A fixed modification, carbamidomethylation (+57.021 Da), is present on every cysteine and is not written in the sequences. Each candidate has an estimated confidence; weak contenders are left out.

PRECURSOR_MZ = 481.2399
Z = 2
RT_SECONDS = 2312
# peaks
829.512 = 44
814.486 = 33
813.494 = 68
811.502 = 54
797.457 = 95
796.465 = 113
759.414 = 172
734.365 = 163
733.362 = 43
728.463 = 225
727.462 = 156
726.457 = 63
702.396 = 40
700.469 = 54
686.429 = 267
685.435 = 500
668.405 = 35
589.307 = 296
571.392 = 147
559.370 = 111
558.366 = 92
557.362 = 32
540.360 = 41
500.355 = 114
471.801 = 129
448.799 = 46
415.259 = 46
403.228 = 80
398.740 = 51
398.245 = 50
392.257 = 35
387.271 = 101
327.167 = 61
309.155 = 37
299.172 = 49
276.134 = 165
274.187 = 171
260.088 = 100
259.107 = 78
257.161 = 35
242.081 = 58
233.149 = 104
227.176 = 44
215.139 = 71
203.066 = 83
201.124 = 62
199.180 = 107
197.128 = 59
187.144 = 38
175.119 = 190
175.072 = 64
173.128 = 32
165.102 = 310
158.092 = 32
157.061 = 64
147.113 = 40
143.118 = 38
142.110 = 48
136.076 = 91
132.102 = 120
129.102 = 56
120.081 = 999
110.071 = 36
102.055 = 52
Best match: SDGLWEVR, probability 99%
Modified residues: none | Molecular formula: C42H64N12O14 | Error: -1.3 ppm | Observed mass: 960.465 Da
Peaks accounted for: y(4) = 589.307 | y(1) = 175.119 | y(6) = 759.414 | y(2) = 274.187 | b(3) = 260.088 | b(2) = 203.066 | y(3) = 403.228 | a(2) = 175.072 | b(3)-H2O = 242.081 | Imm-E = 102.055 | y(5) = 702.396 | y(2)-NH3 = 257.161 | y(1)-NH3 = 158.092
Likely interfering peptide: FQNALLVR/2 at m/z 480.78, with b(2) = 276.134 | y(3) = 387.271 | y(4) = 500.355 | y(5) = 571.392 | y(6) = 685.435 | y(7) = 813.494

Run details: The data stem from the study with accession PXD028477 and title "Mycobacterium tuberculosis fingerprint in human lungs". The study's record names Homo sapiens and Mycobacterium tuberculosis H37Rv. Proof-of-concept study testing whether pulmonary tuberculosis can be diagnosed from exhaled breath condensate (EBC) by detecting Mycobacterium tuberculosis lipids, lipoarabinomannan and proteins. Label-free proteomics compared individual EBCs from smear-positive adult TB patients and culture- or smear-positive children with healthy adults, healthy children and adults with bacterial pneumonia, and followed some children during anti-TB treatment. The sample: material: exhaled breath condensate; extract: total protein, trypsin digest. The sample was digested using trypsin. Mass spectrometer: Q Exactive HF-X.